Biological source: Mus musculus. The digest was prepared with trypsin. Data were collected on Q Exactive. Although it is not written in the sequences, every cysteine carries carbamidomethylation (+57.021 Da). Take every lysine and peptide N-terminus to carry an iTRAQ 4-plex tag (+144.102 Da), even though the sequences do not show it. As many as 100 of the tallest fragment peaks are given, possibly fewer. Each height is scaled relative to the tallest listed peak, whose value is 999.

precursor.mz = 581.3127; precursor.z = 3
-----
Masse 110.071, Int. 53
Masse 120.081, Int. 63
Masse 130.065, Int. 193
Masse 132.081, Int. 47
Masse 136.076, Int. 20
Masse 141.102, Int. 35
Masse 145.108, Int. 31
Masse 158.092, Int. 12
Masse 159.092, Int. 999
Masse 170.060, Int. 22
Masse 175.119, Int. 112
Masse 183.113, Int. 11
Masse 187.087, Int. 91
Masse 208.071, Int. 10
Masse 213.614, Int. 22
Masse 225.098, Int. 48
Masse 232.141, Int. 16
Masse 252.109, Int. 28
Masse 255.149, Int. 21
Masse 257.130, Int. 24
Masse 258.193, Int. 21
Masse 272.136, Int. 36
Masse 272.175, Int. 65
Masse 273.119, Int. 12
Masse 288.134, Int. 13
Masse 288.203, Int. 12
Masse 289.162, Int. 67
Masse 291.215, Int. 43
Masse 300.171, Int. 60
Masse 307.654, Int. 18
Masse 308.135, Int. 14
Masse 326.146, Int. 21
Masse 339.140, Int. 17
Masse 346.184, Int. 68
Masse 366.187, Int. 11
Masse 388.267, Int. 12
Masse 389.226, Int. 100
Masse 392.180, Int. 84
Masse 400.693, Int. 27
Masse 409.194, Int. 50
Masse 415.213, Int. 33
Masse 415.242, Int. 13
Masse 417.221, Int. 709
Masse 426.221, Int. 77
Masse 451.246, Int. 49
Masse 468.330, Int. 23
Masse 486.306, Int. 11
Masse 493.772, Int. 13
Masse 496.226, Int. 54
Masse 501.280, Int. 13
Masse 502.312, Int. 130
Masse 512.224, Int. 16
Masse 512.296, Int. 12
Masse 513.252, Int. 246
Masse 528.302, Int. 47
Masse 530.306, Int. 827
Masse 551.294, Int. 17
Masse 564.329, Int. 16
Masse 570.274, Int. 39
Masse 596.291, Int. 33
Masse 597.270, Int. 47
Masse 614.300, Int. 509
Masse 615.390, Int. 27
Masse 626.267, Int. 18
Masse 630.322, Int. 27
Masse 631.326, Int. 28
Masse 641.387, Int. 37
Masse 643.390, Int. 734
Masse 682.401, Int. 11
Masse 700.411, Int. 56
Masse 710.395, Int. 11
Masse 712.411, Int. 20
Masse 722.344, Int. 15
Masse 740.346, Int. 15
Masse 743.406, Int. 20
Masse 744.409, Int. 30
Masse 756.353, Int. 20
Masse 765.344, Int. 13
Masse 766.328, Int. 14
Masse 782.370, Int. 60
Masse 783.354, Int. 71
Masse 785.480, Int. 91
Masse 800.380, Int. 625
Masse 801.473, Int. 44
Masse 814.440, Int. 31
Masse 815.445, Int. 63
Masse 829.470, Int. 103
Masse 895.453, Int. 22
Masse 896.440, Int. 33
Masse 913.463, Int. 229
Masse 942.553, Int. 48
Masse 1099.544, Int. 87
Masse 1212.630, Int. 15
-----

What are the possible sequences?
SNAILWLWTSHNR
Confidence: 99%

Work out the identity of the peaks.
[(110.071, "imm H"), (145.108, "tag ion"), (158.092, "y1-NH3"), (159.092, "imm W"), (175.119, "y1"), (213.614, "y3 2+"), (225.098, "SH internal"), (232.141, "b1"), (252.109, "HN internal"), (257.130, "y4 2+"), (272.136, "y2-NH3"), (272.175, "LW-CO internal"), (288.134, "WT internal"), (289.162, "y2"), (300.171, "LW internal"), (307.654, "y5 2+"), (308.135, "TSH-H2O internal"), (326.146, "TSH internal"), (339.140, "SHN internal"), (346.184, "b2"), (389.226, "a3"), (392.180, "y6-NH3 2+"), (400.693, "y6 2+"), (409.194, "y3-NH3"), (417.221, "b3"), (426.221, "y3"), (496.226, "y4-NH3"), (502.312, "a4"), (512.224, "WTSH internal"), (512.296, "b4-H2O"), (513.252, "y4"), (530.306, "b4"), (596.291, "y5-H2O"), (597.270, "y5-NH3"), (614.300, "y5"), (643.390, "b5"), (782.370, "y6-H2O"), (783.354, "y6-NH3"), (800.380, "y6"), (801.473, "a6"), (829.470, "b6"), (895.453, "y7-H2O"), (896.440, "y7-NH3"), (913.463, "y7"), (942.553, "b7"), (1099.544, "y8"), (1212.630, "y9")]

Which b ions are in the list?
b1, b2, b3, b4, b5, b6 and b7.